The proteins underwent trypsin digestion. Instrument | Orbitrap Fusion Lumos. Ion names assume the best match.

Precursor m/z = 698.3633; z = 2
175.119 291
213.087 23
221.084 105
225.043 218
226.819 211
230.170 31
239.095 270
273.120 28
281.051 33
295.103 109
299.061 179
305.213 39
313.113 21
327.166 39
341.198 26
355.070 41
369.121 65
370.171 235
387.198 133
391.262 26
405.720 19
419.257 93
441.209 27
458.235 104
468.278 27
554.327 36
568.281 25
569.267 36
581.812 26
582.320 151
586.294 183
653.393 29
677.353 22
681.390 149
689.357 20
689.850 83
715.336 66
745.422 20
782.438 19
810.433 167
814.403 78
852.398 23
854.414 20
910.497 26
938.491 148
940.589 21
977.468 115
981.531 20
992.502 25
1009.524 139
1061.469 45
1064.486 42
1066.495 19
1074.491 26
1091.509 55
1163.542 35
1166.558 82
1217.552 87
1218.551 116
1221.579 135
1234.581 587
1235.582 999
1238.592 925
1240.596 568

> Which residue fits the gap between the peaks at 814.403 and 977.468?
The gap amounts to 163.065; the matching residue is tyrosine (Y) at residue mass 163.063.

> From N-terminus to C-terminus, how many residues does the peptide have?
It has 9 residues.

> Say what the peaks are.
175.119 (y1), 273.120 (y2-NH3), 305.213 (tag ion), 370.171 (y3-NH3), 387.198 (y3), 391.262 (a1), 419.257 (b1), 441.209 (y4-NH3), 458.235 (y4), 554.327 (a2), 568.281 (y5-H2O), 569.267 (y5-NH3), 582.320 (b2), 586.294 (y5), 653.393 (a3), 681.390 (b3), 689.357 (prec-H2O++), 689.850 (prec-NH3++), 715.336 (y6), 782.438 (a4), 810.433 (b4), 814.403 (y7), 910.497 (a5), 938.491 (b5), 977.468 (y8), 981.531 (a6), 992.502 (b6-NH3), 1009.524 (b6)

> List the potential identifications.
(+304.21)-NYVEQAPDR
Posterior probability: 0.99

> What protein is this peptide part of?
L-aspartate oxidase (nadB, Q6MIM7), residues 82 to 90.

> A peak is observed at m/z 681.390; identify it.
The peak at m/z 681.390 is the ion b3, which here means the first 3 residues (NYV), charge 1+.